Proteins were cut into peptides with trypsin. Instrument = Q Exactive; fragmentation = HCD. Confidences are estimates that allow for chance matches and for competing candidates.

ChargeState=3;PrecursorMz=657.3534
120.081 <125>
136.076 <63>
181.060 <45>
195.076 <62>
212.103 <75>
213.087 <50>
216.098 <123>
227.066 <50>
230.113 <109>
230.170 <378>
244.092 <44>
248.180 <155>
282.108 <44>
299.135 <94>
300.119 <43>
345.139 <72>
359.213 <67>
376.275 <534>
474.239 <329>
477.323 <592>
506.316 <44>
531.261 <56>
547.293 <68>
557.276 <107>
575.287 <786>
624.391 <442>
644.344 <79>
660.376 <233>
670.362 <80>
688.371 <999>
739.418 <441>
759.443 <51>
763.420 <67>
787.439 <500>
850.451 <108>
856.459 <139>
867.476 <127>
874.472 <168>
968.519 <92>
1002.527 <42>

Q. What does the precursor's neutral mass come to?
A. Subtract 1.00728 from the m/z and multiply the result by 3: 1969.038 Da.

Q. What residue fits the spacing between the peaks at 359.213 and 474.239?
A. The peaks are 115.026 apart, matching aspartate (D) with residue mass 115.027.

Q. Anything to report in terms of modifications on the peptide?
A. Yes. Modification(s): a TMT 6/10/11-plex tag on the N-terminus and a TMT 6/10/11-plex tag on K13.

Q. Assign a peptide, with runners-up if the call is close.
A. [+229.1629]-EDTIVSQTQDFTK[+229.1629] (confidence 99%)

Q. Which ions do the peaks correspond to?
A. 376.275 y1; 477.323 y2; 624.391 y3; 739.418 y4; 867.476 y5; 968.519 y6; 359.213 b1; 474.239 b2; 575.287 b3; 688.371 b4; 787.439 b5; 874.472 b6; 1002.527 b7; 850.451 y5-NH3; 557.276 b3-H2O; 670.362 b4-H2O; 856.459 b6-H2O; 547.293 a3; 660.376 a4; 759.443 a5; 212.103 int(QT-H2O); 216.098 int(SQ); 230.113 int(QT); 244.092 int(QD); 345.139 int(TQD); 120.081 immonium F; 230.170 intact tag

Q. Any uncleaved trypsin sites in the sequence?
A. Missed sites: 0.

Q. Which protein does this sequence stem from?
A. Platelet endothelial cell adhesion molecule (PECAM1, P16284), residues 362 to 374.